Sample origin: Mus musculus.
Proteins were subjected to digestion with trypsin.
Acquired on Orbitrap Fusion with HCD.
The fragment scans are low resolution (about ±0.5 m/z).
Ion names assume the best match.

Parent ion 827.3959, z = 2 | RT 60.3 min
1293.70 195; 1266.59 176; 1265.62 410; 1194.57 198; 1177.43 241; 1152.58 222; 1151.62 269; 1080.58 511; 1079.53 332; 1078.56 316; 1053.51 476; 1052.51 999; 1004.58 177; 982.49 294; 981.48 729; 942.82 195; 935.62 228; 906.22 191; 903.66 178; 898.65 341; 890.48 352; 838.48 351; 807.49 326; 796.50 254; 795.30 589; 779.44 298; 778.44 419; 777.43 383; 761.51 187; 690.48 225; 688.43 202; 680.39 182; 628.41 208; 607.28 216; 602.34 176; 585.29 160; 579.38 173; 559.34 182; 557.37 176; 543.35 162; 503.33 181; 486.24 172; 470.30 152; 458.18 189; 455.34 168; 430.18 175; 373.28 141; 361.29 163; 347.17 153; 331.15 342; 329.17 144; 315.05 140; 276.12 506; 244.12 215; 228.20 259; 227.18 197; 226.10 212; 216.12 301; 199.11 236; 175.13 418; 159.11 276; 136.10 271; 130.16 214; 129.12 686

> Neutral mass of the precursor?
The expression (m/z − 1.00728) × 2 evaluates to 1652.777 Da.

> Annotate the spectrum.
y1 +R (175.13) | y5 (579.38) | y7 +SE (795.30) | y8 +W (981.48) | y9 +A (1052.51) | y10 +V (1151.62) | y11 +N (1265.62) | b5 (503.33) | b6 +V (602.34) | b5-NH3 (486.24) | b6-NH3 (585.29) | a4 (361.29) | b3 or y2 (276.12) | immonium W (159.11) | y7 iso1 (796.50) | y8 iso1 (982.49) | y9 iso1 (1053.51) | y10 iso1 (1152.58) | y11 iso1 (1266.59)

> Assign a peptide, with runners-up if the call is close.
- FAGLNVAWSESSETR, probability 0.99

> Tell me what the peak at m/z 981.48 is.
Peak at m/z 981.48, assigned y8: the last 8 residues (WSESSETR), charge 1+.

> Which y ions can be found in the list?
y1, y5, y7, y8, y9, y10 and y11.

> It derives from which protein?
Selenocysteine insertion sequence-binding protein 2 (Secisbp2, Q3U1C4), residues 28 to 42.